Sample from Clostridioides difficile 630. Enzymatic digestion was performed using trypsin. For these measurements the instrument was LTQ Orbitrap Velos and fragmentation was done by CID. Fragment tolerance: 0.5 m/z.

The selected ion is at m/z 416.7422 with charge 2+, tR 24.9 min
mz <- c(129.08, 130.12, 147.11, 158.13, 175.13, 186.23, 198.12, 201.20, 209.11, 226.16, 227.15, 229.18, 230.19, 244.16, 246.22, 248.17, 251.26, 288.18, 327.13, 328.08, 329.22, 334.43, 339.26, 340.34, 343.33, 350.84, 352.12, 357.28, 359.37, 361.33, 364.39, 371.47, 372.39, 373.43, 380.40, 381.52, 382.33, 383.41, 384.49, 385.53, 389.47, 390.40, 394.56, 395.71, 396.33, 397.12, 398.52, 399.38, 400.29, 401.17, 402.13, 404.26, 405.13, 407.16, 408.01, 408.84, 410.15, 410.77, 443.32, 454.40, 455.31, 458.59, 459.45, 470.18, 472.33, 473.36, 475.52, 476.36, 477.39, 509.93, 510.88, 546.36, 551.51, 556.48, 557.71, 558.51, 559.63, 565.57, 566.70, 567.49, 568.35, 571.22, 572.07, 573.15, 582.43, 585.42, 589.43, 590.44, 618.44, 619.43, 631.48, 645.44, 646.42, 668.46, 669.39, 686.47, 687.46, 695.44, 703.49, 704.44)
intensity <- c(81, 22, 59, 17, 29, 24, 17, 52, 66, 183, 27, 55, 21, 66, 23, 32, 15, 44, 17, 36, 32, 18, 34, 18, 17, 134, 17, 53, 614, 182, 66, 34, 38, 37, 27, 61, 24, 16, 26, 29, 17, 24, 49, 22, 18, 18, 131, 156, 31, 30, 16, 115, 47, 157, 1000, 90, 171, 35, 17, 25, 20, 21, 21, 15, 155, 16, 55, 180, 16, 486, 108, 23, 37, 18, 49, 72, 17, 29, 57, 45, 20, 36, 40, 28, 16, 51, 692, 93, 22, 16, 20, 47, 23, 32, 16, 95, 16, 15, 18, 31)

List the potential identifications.
DKLDITK [99%]

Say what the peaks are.
129.08: y1-H2O; 147.11: y1; 226.16: b2-H2O; 244.16: b2; 248.17: y2; 339.26: b3-H2O; 357.28: b3; 359.37: y6 2+; 361.33: y3; 408.01: prec-H2O 2+; 454.40: b4-H2O; 472.33: b4; 473.36: b4 iso1; 476.36: y4; 477.39: y4 iso1; 585.42: b5; 589.43: y5; 590.44: y5 iso1; 668.46: b6-H2O; 686.47: b6; 687.46: b6 iso1